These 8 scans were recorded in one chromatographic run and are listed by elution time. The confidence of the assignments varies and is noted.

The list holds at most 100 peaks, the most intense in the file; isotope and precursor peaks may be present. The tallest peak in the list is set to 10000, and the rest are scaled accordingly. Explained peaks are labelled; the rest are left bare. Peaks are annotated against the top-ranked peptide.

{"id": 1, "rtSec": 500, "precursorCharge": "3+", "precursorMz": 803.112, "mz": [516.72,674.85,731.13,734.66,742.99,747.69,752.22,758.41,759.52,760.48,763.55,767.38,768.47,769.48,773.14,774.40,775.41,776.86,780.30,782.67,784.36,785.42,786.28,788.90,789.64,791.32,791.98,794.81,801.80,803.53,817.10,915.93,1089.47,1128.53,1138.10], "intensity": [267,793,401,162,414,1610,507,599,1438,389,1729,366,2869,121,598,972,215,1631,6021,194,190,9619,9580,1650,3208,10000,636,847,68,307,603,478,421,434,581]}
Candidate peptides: unassigned

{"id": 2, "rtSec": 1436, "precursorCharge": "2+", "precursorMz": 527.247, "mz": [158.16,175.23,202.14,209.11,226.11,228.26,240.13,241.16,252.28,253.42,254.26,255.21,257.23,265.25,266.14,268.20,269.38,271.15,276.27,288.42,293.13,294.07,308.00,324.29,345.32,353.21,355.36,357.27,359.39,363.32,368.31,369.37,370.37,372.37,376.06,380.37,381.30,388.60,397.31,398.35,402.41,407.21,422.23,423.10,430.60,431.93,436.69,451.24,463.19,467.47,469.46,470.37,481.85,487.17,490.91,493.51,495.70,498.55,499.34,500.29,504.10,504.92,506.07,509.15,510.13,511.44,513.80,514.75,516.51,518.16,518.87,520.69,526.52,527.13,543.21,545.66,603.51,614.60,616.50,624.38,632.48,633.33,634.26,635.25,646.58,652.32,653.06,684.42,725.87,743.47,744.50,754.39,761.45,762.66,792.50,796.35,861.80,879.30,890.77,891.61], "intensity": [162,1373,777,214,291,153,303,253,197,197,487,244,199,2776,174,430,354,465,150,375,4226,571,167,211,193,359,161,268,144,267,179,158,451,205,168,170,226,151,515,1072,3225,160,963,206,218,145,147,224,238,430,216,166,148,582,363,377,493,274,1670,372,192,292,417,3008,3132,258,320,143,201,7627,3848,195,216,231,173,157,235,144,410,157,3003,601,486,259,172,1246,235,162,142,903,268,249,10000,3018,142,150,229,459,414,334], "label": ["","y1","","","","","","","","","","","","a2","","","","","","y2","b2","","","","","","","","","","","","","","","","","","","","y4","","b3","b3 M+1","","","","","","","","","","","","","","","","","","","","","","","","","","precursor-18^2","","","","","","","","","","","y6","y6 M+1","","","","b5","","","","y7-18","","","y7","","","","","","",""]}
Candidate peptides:
#1 YEETEGGIR [firm]
Calculated monoisotopic mass: 1052.4775 Da

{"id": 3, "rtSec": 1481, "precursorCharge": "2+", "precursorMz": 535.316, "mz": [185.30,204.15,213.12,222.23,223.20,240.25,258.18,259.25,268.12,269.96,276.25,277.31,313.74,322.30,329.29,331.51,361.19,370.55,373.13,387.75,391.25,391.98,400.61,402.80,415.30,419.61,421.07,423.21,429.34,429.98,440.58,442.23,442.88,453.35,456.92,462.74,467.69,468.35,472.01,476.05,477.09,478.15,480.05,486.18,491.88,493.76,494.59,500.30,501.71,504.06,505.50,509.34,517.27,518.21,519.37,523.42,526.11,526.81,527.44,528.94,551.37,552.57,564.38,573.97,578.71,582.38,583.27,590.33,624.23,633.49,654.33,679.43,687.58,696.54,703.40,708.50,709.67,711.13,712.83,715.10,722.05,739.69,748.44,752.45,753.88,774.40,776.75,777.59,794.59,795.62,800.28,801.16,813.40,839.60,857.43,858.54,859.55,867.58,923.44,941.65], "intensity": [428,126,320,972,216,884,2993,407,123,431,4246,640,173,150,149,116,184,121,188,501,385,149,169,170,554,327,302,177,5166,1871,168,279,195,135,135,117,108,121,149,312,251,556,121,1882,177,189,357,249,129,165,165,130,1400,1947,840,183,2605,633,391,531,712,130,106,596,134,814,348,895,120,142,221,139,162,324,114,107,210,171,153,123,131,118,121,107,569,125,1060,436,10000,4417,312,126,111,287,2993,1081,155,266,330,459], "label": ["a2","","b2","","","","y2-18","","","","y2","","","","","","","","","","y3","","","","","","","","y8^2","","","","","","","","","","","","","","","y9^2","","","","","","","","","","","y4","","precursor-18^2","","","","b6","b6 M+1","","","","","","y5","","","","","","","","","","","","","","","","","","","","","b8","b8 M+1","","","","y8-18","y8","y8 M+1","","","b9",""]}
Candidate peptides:
#1 VIGPLAKDEK [firm]
Calculated monoisotopic mass: 1068.6179 Da

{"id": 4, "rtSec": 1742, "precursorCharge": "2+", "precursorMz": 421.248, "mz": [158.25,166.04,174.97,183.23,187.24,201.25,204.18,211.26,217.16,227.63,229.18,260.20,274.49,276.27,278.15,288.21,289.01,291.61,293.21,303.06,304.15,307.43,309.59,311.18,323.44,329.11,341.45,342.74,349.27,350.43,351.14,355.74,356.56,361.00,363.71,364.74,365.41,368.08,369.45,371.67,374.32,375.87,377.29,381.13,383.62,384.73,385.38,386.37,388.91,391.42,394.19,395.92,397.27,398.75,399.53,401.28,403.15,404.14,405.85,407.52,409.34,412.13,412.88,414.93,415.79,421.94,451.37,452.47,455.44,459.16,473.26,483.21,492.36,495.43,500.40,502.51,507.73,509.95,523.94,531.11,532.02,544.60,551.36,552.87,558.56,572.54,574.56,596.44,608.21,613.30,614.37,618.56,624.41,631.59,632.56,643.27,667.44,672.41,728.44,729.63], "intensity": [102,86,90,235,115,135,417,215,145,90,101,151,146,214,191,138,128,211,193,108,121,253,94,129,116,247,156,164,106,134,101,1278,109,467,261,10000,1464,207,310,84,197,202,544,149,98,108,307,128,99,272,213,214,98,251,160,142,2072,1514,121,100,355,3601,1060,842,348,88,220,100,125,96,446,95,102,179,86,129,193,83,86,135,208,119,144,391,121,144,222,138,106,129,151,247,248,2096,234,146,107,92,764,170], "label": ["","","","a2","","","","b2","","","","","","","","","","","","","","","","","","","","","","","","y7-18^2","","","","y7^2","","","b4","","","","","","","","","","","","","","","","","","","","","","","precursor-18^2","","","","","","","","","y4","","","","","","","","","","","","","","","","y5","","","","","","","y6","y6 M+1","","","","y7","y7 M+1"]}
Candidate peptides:
#1 IPGTNALR [good]
Calculated monoisotopic mass: 840.4818 Da

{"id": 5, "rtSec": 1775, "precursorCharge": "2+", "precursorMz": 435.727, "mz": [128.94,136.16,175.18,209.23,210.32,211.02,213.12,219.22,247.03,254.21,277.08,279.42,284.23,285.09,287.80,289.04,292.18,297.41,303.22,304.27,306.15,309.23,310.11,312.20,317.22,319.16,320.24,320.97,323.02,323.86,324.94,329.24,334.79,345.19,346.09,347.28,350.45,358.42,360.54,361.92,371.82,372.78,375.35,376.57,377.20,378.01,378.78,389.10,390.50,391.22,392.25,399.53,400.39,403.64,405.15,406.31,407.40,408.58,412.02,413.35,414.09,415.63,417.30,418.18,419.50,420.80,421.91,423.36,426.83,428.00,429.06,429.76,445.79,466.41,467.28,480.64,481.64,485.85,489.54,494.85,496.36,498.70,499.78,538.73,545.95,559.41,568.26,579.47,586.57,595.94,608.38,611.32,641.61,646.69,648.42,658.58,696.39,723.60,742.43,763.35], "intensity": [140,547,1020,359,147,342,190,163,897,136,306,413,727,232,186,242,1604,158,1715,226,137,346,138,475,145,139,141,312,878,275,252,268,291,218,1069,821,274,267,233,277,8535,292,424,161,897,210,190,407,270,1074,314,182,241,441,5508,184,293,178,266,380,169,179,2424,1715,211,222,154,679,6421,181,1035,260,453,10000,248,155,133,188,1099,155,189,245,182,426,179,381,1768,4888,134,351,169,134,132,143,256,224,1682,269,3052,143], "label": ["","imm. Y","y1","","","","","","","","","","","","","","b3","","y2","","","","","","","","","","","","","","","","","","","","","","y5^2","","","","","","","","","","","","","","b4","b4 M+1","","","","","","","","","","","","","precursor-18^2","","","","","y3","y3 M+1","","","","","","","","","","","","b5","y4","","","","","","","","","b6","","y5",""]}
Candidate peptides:
#1 GAYLYQR [good]
Calculated monoisotopic mass: 869.4396 Da

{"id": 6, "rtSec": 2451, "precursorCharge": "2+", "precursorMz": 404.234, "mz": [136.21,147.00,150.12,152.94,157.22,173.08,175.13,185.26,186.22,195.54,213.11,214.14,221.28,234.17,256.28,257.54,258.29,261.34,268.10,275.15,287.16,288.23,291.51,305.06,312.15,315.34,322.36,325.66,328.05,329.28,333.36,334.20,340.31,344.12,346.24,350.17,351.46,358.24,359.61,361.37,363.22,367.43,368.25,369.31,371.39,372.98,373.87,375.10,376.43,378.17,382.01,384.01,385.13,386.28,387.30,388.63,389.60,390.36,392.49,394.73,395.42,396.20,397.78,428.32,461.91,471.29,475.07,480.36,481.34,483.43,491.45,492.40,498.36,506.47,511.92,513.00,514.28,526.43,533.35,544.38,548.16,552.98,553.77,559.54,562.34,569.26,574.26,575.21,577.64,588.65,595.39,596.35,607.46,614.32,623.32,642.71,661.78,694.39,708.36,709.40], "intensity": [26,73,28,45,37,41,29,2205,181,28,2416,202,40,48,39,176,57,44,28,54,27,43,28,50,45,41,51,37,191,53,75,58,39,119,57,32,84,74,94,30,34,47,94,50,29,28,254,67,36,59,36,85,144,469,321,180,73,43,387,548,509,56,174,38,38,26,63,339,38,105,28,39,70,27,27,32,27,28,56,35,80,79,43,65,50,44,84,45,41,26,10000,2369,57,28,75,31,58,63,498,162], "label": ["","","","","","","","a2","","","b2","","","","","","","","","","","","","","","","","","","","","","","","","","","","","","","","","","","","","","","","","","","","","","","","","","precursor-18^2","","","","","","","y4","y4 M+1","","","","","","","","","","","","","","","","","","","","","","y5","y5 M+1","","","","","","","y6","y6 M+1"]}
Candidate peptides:
#1 VIDFVSK [fair]

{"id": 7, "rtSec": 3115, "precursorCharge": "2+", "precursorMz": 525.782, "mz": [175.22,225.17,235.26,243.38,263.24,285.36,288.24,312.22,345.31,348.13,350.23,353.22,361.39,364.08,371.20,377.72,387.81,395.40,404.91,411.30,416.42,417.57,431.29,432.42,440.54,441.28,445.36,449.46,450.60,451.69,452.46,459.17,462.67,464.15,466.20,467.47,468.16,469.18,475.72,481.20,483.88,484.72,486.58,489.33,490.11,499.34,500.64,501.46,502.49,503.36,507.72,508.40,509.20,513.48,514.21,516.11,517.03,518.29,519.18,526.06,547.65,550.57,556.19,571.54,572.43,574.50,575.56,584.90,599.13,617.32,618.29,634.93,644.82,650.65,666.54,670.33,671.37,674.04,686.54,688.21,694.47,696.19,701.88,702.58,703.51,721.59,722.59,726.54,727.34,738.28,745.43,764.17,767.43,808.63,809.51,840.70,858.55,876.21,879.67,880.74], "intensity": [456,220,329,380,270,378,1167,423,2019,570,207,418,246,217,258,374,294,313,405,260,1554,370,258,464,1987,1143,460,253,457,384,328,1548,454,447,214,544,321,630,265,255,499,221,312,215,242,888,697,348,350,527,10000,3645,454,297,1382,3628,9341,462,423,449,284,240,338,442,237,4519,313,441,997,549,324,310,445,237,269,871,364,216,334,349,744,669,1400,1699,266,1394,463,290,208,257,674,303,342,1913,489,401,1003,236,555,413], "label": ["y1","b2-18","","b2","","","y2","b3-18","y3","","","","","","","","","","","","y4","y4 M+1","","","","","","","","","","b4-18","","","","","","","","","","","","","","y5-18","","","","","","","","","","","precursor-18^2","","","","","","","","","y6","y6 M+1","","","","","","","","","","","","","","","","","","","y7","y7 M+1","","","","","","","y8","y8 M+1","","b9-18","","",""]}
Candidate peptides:
#1 ELSFGTAGLR [firm]
Calculated monoisotopic mass: 1049.5506 Da

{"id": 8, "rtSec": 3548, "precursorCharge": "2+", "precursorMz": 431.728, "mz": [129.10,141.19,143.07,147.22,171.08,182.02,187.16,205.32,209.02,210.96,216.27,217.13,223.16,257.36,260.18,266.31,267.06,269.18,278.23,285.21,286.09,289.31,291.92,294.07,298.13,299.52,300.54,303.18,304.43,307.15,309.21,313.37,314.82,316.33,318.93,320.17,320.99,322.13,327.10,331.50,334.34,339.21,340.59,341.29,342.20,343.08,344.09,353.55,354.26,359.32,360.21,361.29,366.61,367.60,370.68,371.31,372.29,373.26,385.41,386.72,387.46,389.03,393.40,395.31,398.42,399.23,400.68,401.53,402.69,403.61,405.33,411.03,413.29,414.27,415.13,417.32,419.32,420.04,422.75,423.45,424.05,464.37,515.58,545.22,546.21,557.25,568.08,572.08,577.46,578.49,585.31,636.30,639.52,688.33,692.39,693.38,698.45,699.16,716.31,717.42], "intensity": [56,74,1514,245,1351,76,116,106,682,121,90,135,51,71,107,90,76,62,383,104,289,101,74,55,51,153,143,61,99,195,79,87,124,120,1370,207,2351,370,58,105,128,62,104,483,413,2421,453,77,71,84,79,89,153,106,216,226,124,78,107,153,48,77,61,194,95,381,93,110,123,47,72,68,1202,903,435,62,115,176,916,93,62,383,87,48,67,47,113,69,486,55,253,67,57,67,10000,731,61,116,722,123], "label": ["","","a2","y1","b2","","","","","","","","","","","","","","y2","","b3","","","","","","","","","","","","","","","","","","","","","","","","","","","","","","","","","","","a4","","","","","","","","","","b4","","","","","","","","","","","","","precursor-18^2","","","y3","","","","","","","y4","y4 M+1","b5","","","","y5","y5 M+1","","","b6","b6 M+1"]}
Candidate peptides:
#1 GIDLWMK [fair]

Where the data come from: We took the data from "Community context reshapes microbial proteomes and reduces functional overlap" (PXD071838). Pellets sonicated, supernatant proteins enriched with StrataClean beads; SDS-PAGE lanes cut and in-gel digested (pairwise pellets: S-Trap plus basic pH RP fractionation). C18 nanoLC 100 min gradient, CID on LTQ Orbitrap, Orbitrap Velos Pro or Orbitrap Elite. Digestion: trypsin. Peptide fragmentation: CID. Low-resolution MS/MS; allow 0.5 m/z on fragment masses.